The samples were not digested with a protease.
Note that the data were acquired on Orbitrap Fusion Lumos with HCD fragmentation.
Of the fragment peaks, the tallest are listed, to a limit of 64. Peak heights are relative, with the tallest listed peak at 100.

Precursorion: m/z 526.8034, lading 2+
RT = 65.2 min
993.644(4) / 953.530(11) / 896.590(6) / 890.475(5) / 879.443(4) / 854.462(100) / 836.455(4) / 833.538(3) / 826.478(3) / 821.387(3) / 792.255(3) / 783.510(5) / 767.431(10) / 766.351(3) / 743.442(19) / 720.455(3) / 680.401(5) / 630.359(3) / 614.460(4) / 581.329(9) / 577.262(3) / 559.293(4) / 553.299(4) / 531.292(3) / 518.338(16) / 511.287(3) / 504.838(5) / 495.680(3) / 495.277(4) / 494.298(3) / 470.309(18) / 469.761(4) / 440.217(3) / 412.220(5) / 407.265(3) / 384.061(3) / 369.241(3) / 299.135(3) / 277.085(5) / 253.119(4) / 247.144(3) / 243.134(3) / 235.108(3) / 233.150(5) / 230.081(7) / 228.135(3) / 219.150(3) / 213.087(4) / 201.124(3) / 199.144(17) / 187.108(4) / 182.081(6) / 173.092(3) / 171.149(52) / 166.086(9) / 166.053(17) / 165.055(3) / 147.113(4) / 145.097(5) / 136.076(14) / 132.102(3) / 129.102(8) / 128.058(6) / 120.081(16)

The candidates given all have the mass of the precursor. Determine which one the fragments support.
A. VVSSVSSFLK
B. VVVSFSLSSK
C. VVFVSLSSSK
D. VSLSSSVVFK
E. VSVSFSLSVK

A = VVSSVSSFLK.

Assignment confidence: 0.99
Peak identities: y8 = 854.462 | a2 = 171.149 | b2 = 199.144 | imm(F) = 120.081 | y9 = 953.530 | y7 = 767.431 | y5 = 581.329 | y1-H2O = 129.102 | y6 = 680.401 | y8-H2O = 836.455 | VS internal = 187.108 | y1 = 147.113 | y3 = 407.265 | y4 = 494.298 | SF internal = 235.108